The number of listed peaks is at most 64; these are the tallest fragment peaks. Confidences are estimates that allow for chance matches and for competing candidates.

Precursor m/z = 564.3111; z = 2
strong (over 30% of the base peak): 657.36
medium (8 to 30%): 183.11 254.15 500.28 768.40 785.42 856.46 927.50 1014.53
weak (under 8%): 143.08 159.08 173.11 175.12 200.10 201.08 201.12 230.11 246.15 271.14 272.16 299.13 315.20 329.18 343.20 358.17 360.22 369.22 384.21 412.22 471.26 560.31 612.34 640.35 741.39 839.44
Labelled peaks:
  175.12 y1 +R
  246.15 y2 +A
  560.31 y5 +SNI
  657.36 y6 +P
  329.18 y6(2+)
  785.42 y7 +Q
  856.46 y8 +A
  927.50 y9 +A
  1014.53 y10 +S
  201.12 b2 +LS
  272.16 b3 +A
  343.20 b4 +A
  471.26 b5 +Q
  640.35 y6-17
  768.40 y7-17
  384.21 y7-18(2+)
  839.44 y8-17
  183.11 b2-18
  254.15 b3-18
  315.20 a4
  143.08 internal AA
  159.08 internal SA
  200.10 internal AQ
  230.11 internal SAA
  271.14 internal AAQ
  299.13 internal PSN
  358.17 internal SAAQ
  412.22 internal PSNI
Shortlist:
* LSAAQPSNIAR (firm)
Elemental formula: C47H82N16O16
Precursor error: -1.6 ppm
Intensity explained: 86%

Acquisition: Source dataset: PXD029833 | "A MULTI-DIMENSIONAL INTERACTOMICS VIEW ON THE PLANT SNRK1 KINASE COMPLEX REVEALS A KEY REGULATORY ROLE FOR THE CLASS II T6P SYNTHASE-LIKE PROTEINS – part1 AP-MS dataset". Taxon: Arabidopsis thaliana. Digestion protease: trypsin.